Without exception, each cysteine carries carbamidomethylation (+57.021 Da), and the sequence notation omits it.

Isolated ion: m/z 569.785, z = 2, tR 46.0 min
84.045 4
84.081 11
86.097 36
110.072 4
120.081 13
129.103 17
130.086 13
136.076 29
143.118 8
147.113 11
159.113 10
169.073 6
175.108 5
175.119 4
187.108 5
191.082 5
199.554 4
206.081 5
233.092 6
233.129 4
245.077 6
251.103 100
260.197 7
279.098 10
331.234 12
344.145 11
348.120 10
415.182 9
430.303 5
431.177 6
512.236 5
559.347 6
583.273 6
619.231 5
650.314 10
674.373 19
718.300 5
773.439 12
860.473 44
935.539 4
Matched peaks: 84.045 imm E-H2O, 84.081 imm K-NH3, 86.097 imm L/I, 129.103 y1-H2O, 130.086 y1-NH3, 136.076 imm Y, 147.113 y1, 159.113 internal-SV-CO, 187.108 internal-SV, 245.077 internal-DE, 251.103 a2, 260.197 y2, 279.098 b2, 331.234 y3, 344.145 internal-VDE, 348.120 b3-H2O, 415.182 internal-DEVA, 430.303 y4, 431.177 internal-SVDE, 559.347 y5, 674.373 y6, 773.439 y7, 860.473 y8
Ranking: {"DYSVDEVALK": 0.99}
Chemical formula: C50H79N11O19; Calculated monoisotopic mass: 1137.5554 Da; Cleavages seen: 8 of 9; Measured neutral mass: 1137.555 Da

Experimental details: The sample analysed here came from Schistosoma mansoni. Experimental condition: material: esophageal fragment; time: adult, 45 days after mouse infection. The protein sample was treated with trypsin for digestion.